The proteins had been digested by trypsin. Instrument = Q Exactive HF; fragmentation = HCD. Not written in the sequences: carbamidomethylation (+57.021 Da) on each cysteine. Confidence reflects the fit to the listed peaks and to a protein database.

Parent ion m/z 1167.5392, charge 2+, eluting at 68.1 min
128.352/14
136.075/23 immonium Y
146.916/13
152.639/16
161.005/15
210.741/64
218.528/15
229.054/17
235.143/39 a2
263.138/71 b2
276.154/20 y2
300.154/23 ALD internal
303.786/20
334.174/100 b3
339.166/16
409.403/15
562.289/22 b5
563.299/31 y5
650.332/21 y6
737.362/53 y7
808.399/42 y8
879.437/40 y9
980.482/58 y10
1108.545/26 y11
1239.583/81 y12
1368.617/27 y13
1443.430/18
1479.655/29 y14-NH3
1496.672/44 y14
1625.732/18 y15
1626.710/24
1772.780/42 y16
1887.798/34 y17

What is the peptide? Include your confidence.
1. YVALDFEQEMQTAASSSSLEK: high

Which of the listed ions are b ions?
b2, b3 and b5.